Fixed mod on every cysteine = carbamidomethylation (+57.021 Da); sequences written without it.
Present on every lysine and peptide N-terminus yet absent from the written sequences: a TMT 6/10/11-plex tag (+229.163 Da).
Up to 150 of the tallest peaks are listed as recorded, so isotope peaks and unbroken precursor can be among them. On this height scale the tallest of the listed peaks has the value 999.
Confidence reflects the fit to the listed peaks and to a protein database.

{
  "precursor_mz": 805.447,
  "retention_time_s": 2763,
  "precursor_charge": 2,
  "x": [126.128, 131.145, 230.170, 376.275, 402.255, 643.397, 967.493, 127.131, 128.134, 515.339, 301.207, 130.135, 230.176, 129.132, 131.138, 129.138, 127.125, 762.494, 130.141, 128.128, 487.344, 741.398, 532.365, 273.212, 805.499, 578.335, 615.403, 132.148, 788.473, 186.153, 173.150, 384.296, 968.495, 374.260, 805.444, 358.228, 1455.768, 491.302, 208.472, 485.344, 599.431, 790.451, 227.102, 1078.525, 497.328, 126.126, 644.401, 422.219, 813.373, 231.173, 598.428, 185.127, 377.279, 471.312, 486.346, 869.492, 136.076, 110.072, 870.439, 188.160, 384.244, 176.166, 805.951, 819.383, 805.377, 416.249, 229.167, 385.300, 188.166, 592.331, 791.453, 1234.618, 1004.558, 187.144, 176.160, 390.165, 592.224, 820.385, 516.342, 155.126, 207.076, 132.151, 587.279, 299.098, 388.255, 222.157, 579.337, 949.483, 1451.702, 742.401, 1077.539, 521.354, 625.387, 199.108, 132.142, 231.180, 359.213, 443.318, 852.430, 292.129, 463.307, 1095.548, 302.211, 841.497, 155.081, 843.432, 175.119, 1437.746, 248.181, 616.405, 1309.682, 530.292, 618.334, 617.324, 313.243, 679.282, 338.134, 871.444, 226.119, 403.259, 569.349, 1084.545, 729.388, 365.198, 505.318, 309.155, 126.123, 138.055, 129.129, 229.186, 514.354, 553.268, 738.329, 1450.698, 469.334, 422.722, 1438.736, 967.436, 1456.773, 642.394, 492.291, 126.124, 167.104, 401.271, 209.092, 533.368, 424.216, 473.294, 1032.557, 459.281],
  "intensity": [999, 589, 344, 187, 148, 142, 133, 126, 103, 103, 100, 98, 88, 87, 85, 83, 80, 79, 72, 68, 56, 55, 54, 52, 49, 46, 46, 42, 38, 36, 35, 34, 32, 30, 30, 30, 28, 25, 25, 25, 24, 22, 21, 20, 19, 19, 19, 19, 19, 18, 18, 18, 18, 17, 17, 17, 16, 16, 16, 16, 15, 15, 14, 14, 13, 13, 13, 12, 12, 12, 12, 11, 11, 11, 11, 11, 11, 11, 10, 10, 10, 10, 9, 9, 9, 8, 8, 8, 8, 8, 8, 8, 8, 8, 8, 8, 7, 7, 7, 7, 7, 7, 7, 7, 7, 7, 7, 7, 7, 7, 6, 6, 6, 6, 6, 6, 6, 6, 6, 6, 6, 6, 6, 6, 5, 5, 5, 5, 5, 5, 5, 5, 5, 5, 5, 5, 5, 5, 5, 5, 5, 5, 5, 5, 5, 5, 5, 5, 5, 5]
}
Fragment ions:
m/z 376.28: y1 +K
m/z 491.30: y2 +D
m/z 578.34: y3 +S
m/z 741.40: y4 +Y
m/z 870.44: y5 +E
m/z 967.49: y6 +P
m/z 1095.55: y7 +Q
m/z 1309.68: y9 +TL
m/z 301.21: b1 +A
m/z 402.26: b2 +T
m/z 515.34: b3 +L
m/z 643.40: b4 +Q
m/z 869.49: b6 +PE
m/z 1032.56: b7 +Y
m/z 1234.62: b9 +SD
m/z 473.29: y2-18
m/z 852.43: y5-18
m/z 949.48: y6-18
m/z 1077.54: y7-18
m/z 1078.53: y7-17
m/z 384.24: b2-18
m/z 497.33: b3-18
m/z 625.39: b4-18
m/z 273.21: a1
m/z 374.26: a2
m/z 487.34: a3
m/z 615.40: a4
m/z 841.50: a6
m/z 1004.56: a7
m/z 805.44: prec^2+
m/z 199.11: int PE-28
m/z 209.09: int PE-18
m/z 226.12: int QP
m/z 227.10: int PE
m/z 390.17: int PEY
m/z 592.22: int PEYSD
m/z 136.08: imm(Y)
m/z 230.17: intact tag
m/z 126.12: reporter ion
m/z 126.12: reporter ion
m/z 126.13: reporter ion
m/z 126.13: reporter ion
m/z 127.13: reporter ion
m/z 127.13: reporter ion
m/z 128.13: reporter ion
m/z 128.13: reporter ion
m/z 129.13: reporter ion
m/z 129.13: reporter ion
m/z 129.14: reporter ion
m/z 130.14: reporter ion
m/z 130.14: reporter ion
m/z 131.14: reporter ion
m/z 131.15: reporter ion
m/z 132.14: reporter ion iso1
m/z 132.15: reporter ion iso1
m/z 231.17: intact tag iso1
m/z 302.21: b1 iso1
m/z 377.28: y1 iso1
m/z 403.26: b2 iso1
m/z 516.34: b3 iso1
m/z 579.34: y3 iso1
m/z 616.41: a4 iso1
m/z 644.40: b4 iso1
m/z 742.40: y4 iso1
m/z 805.95: prec^2+ iso1
m/z 871.44: y5 iso1
m/z 968.50: y6 iso1
Match: ATLQPEYSDK (99%)
Modified residues: only the fixed ones | Calculated monoisotopic mass: 1608.8765 Da | Matched intensity: 79% | Bond coverage: 9 of 9 | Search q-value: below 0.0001 | From protein: DNA polymerase alpha catalytic subunit (POLA1, P09884) | Position in protein: 1377-1386 | Organism: Homo sapiens | Precursor neutral mass: 1608.879 Da | Order not shown by the fragments: none

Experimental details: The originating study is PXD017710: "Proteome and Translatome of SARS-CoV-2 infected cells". Species: Homo sapiens. Sample conditions: run type: fraction series; material: cells; fraction: 3. Proteins were proteolysed with trypsin. The spectra come from Q Exactive HF, and fragmentation was by HCD.